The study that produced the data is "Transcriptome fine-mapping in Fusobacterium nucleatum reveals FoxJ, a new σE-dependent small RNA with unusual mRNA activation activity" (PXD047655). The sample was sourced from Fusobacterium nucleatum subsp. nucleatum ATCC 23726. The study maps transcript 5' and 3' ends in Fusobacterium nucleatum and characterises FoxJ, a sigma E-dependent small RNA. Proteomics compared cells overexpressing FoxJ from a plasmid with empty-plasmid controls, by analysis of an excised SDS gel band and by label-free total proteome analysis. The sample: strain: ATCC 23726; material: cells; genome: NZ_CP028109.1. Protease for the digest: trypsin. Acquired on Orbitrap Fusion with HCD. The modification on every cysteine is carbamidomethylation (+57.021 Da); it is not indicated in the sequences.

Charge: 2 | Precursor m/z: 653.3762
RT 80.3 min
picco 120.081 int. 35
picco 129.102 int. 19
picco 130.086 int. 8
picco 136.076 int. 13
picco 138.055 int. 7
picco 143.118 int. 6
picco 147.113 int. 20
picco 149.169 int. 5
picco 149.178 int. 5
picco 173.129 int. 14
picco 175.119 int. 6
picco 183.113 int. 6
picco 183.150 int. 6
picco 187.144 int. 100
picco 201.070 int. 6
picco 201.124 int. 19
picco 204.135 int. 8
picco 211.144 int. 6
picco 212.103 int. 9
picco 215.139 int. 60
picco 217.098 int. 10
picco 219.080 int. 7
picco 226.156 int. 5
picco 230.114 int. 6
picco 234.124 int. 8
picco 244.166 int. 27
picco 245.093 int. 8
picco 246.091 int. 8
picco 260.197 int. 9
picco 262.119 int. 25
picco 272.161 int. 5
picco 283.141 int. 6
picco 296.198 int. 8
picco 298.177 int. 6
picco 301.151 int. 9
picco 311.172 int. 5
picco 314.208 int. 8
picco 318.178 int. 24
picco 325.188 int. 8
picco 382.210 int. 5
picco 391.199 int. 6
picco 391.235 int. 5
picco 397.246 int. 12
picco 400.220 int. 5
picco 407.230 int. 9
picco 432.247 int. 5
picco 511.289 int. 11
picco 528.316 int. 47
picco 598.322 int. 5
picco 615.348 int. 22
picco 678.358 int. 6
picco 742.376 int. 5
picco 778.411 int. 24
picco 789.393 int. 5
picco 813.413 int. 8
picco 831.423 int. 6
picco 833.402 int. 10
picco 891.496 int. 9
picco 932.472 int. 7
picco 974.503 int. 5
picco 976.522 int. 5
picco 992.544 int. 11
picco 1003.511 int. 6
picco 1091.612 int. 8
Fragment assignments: 147.113 (y1); 204.135 (y2); 318.178 (y3); 528.316 (y5); 615.348 (y6); 778.411 (y7); 891.496 (y8); 992.544 (y9); 1091.612 (y10); 215.139 (b2); 314.208 (b3); 129.102 (y1-H2O); 130.086 (y1-NH3); 301.151 (y3-NH3); 511.289 (y5-NH3); 598.322 (y6-NH3); 296.198 (b3-H2O); 397.246 (b4-H2O); 187.144 (a2); 173.129 (internal VT-CO); 183.113 (internal VT-H2O); 183.150 (internal PI-CO); 201.124 (internal VT); 211.144 (internal PI); 298.177 (internal SPI); 325.188 (internal PIN); 382.210 (internal PING); 136.076 (immonium Y)
Top candidate: TIVTIYSPINGK
Chance of being right: 99%
PTMs: none | Calculated mass: 1304.7340 Da | Cleavages seen: 9 of 11 | Organism: Fusobacterium nucleatum | Observed mass: 1304.738 Da